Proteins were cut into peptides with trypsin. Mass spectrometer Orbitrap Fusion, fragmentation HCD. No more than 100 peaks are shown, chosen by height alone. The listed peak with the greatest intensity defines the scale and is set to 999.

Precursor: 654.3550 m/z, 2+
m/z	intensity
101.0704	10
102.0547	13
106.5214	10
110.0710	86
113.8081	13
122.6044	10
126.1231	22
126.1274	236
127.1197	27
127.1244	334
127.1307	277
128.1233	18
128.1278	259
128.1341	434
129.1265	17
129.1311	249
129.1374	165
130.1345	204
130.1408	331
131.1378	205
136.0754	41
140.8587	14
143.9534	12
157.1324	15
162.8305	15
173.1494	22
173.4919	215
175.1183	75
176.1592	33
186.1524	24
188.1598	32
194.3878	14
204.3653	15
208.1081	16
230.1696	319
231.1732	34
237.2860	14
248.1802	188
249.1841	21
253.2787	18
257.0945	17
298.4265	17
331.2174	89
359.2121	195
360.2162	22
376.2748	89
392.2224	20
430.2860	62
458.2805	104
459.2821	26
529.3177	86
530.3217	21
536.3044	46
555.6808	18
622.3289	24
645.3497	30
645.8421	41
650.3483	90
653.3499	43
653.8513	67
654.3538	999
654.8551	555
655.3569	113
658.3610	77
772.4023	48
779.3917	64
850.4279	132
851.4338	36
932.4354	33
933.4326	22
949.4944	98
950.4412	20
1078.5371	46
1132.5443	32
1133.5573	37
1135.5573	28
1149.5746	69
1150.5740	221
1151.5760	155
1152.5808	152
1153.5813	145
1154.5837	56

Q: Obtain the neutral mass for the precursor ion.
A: Computed: 1306.695 Da. Method: (m/z − 1.00728) × 2.

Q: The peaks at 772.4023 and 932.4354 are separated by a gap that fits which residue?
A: The separation is 160.0331, consistent with cysteine (C) with carbamidomethylation at residue mass 160.0306.

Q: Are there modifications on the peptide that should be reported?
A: Yep: a TMT 6/10/11-plex tag on the N-terminus, carbamidomethylation on C6 and a TMT 6/10/11-plex tag on K7.

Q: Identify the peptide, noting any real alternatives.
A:
#1 [TMT6plex]-EVAENC[Carbamidomethyl]K[TMT6plex]: 0.99

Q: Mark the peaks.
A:
- 102.0547: immonium E
- 126.1231: reporter ion
- 126.1274: reporter ion
- 127.1197: reporter ion
- 127.1244: reporter ion
- 127.1307: reporter ion
- 128.1233: reporter ion
- 128.1278: reporter ion
- 128.1341: reporter ion
- 129.1265: reporter ion
- 129.1311: reporter ion
- 129.1374: reporter ion
- 130.1345: reporter ion
- 130.1408: reporter ion
- 131.1378: reporter ion
- 230.1696: tag ion
- 231.1732: tag ion iso1
- 331.2174: a1
- 359.2121: b1
- 360.2162: b1 iso1
- 376.2748: y1
- 430.2860: a2
- 458.2805: b2
- 459.2821: b2 iso1
- 529.3177: b3
- 530.3217: b3 iso1
- 536.3044: y2
- 645.3497: precursor-H2O++
- 645.8421: precursor-NH3++
- 650.3483: y3
- 654.3538: precursor++
- 654.8551: precursor++ iso1
- 655.3569: precursor++ iso2
- 658.3610: b4
- 772.4023: b5
- 779.3917: y4
- 850.4279: y5
- 851.4338: y5 iso1
- 932.4354: b6
- 933.4326: b6 iso1
- 949.4944: y6

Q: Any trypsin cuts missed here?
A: The peptide contains none.

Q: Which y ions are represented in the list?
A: y1, y2, y3, y4, y5 and y6.

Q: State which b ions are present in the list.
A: b1, b2, b3, b4, b5 and b6.